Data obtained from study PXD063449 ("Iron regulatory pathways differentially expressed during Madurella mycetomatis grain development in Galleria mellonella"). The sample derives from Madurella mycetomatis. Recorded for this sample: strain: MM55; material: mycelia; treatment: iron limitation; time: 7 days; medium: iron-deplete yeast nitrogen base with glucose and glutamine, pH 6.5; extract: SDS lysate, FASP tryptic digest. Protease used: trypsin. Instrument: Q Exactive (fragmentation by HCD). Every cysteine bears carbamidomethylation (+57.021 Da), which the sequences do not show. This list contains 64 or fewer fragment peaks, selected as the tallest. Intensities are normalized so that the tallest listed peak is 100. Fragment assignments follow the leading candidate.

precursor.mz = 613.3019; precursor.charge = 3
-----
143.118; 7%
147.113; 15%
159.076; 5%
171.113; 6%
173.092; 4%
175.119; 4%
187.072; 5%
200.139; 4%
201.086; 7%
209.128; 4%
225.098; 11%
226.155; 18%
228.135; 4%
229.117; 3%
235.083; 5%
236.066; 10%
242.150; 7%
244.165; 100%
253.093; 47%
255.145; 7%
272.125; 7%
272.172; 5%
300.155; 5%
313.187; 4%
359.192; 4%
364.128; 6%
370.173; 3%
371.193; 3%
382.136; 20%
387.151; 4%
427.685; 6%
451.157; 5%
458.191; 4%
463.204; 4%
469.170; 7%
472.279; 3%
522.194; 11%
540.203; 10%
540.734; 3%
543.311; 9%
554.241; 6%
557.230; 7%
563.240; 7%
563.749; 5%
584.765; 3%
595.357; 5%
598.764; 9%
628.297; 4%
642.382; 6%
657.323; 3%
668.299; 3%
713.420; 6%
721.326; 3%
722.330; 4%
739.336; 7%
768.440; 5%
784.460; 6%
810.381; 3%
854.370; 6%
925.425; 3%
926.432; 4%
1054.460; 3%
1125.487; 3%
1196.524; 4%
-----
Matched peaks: 147.113: y1 +K; 244.165: y2 +P; 359.192: y3 +D; 472.279: y4 +I; 543.311: y5 +A; 642.382: y6 +V; 713.420: y7 +A; 784.460: y8 +A; 253.093: b2 +DH; 382.136: b3 +E; 469.170: b4 +S; 235.083: b4++; 540.203: b5 +A; 668.299: b6 +K; 739.336: b7 +A; 370.173: b7++; 854.370: b8 +D; 427.685: b8++; 463.204: b9++ +A; 1054.460: b10 +E; 1125.487: b11 +A; 563.240: b11++; 1196.524: b12 +A; 598.764: b12++; 226.155: y2-H2O; 313.187: y6-NH3++; 364.128: b3-H2O; 451.157: b4-H2O; 522.194: b5-H2O; 721.326: b7-H2O; 554.241: b11-H2O++; 225.098: a2; 143.118: internal AV-CO; 159.076: internal SA; 171.113: internal AV; 173.092: internal AE-CO; 187.072: internal AD; 200.139: internal AK; 201.086: internal AE; 229.117: internal ID; 242.150: internal AAV; 272.125: internal AEA; 300.155: internal AID; 371.193: internal EAAV; 387.151: internal ADAE
Shortlist:
- DHESAKADAEAAVAIDPK (0.99)
Modifications: none
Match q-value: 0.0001
Protein match: Small glutamine-rich tetratricopeptide repeat-containing protein 2 (MMYC01_209724, A0A175VRT1)
Residues: 153-170
Taxon: Madurella mycetomatis